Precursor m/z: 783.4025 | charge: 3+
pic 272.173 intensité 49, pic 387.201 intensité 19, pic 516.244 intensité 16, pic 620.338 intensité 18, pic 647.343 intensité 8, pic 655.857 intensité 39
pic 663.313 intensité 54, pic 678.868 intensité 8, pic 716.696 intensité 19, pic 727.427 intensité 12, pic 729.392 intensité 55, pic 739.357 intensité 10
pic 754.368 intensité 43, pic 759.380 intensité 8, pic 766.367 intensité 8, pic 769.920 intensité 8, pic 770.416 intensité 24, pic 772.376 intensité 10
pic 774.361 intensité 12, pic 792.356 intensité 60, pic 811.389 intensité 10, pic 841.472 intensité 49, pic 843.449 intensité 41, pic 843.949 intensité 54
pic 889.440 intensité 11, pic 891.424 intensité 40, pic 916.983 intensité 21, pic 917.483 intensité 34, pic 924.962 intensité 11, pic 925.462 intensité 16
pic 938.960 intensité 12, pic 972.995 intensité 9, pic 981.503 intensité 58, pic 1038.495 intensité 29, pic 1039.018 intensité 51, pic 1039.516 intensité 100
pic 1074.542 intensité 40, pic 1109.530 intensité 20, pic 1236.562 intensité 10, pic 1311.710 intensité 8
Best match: TVWIARNPPGFAFVEFEDPR
Confidence: almost certain
Modified residues: none
Calculated mass: 2347.1750 Da
Precursor mass error: +4.6 ppm
Explained intensity: 92%
Cleavages seen: 14 of 19
Order taken from the database: T1-V2, P8-F11, P19-R20
Explained peaks: [(1039.516, "b(18)^2 iso1"), (792.356, "y(6)"), (981.503, "b(17)^2"), (729.392, "b(13)^2"), (663.313, "y(5)"), (843.949, "b(15)^2 iso1"), (1039.018, "b(18)^2"), (272.173, "y(2)"), (841.472, "b(7)"), (754.368, "y(13)^2"), (843.449, "b(15)^2"), (891.424, "y(7)"), (1074.542, "y(18)^2"), (655.857, "b(12)^2"), (917.483, "b(16)^2 iso1"), (1038.495, "y(8)"), (770.416, "b(14)-NH3^2"), (916.983, "b(16)^2"), (1109.530, "y(9)"), (387.201, "b(3)"), (716.696, "y(18)^3"), (620.338, "b(11)^2"), (516.244, "y(4)"), (925.462, "y(16)^2 iso1"), (727.427, "b(6)"), (924.962, "y(16)^2"), (889.440, "y(15)^2"), (811.389, "y(14)^2"), (972.995, "b(17)-NH3^2"), (647.343, "b(12)-NH3^2"), (769.920, "b(14)-H2O^2")]

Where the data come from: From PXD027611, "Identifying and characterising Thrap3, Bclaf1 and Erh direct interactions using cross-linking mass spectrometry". Origin (species): Mus musculus. Sample conditions: strain: mouse embryonic stem cells; material: nuclear extract; treatment: DSSO cross-linking; extract: anti-ARID1A immunoprecipitation, high-pH reversed-phase fractionated. The peptides result from digestion with trypsin. Mass spectrometer: Orbitrap Fusion Lumos. Fragmentation method: CID.